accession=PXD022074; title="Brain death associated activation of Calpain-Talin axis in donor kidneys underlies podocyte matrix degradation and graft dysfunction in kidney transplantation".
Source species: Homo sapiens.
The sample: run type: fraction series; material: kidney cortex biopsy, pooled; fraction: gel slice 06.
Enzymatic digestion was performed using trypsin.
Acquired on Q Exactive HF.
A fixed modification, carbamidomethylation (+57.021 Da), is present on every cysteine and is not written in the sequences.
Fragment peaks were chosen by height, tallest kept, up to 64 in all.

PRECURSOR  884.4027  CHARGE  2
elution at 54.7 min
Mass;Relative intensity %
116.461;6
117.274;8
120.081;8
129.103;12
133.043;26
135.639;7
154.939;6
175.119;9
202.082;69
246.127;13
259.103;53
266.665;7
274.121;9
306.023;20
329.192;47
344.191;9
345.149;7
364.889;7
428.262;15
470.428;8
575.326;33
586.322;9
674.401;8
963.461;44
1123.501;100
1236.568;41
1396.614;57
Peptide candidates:
1) NSGLCICCEVFVGPR [0.99]
Modifications: only the fixed ones
Matched intensity: 83%
Fragment matches: imm F at 120.081, imm C(cam) at 133.043, y_1 at 175.119, b_2 at 202.082, internal LC-CO at 246.127, b_3 at 259.103, internal LC at 274.121, y_3 at 329.192, y_4 at 428.262, y_5 at 575.326, y_6 at 674.401, y_8 at 963.461, y_9 at 1123.501, y_10 at 1236.568, y_11 at 1396.614